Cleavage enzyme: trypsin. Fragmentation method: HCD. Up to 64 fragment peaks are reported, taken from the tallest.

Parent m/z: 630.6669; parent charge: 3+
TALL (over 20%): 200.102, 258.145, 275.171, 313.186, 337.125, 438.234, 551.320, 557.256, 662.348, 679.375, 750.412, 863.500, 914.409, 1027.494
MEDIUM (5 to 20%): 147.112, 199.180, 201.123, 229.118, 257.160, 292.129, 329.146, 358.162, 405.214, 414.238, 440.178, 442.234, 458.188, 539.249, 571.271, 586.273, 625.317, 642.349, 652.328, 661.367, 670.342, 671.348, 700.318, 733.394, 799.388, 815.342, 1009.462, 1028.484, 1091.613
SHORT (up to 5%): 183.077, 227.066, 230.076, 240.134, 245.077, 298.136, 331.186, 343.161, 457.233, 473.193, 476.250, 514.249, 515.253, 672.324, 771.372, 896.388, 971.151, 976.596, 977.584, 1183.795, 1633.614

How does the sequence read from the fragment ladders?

Precursor m/z 630.6669, charge 3+, neutral mass 1888.979 Da.

In the y series, reading runs from the C-terminus and begins at water plus a proton (19.018):
y1 147.112: +128.094 = K
y2 275.171: +128.059 = Q
y3 438.234: +163.063 = Y
y4 551.320: +113.086 = L/I
y5 679.375: +128.055 = Q
y6 750.412: +71.037 = A
y7 863.500: +113.088 = L/I
y8 976.596: +113.096 = L/I
y9 1091.613: +115.017 = D
Beyond the last y ion, up to the whole peptide (MH+): 798.37 = an open gap

b series read N-terminus first; origin at a proton (1.007):
b(n) 329.146: +328.139 = an open gap
b(n) 442.234: +113.088 = L/I
b(n) 557.256: +115.022 = D
b(n) 670.342: +113.086 = L/I
b(n) 799.388: +129.046 = E
b(n) 914.409: +115.021 = D
b(n) 1027.494: +113.085 = L/I

Putting the steps together: [328.139]LDLEDLLAQLYQK. This is not a full sequence. Read L as L or I.

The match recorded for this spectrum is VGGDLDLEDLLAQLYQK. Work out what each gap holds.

- VGGD: calculated 328.138, observed 328.139
Total: 1888.978 Da calculated, 1888.979 Da from the precursor.

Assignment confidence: very high, 99%
Identified fragments: 147.11 -> y(1) | 275.17 -> y(2) | 438.23 -> y(3) | 551.32 -> y(4) | 679.38 -> y(5) | 750.41 -> y(6) | 863.50 -> y(7) | 976.60 -> y(8) | 1091.61 -> y(9) | 329.15 -> b(4) | 442.23 -> b(5) | 557.26 -> b(6) | 670.34 -> b(7) | 799.39 -> b(8) | 914.41 -> b(9) | 1027.49 -> b(10) | 257.16 -> y(2)-H2O | 258.15 -> y(2)-NH3 | 662.35 -> y(5)-NH3 | 733.39 -> y(6)-NH3 | 539.25 -> b(6)-H2O | 652.33 -> b(7)-H2O | 896.39 -> b(9)-H2O | 414.24 -> a(5) | 642.35 -> a(7) | 200.10 -> internal AQ | 201.12 -> internal DL-CO | 227.07 -> internal ED-H2O | 229.12 -> internal DL | 230.08 -> internal GGD | 245.08 -> internal ED | 292.13 -> internal YQ | 313.19 -> internal LAQ | 343.16 -> internal GGDL | 358.16 -> internal DLE | 405.21 -> internal QLY | 457.23 -> internal DLDL | 476.25 -> internal AQLY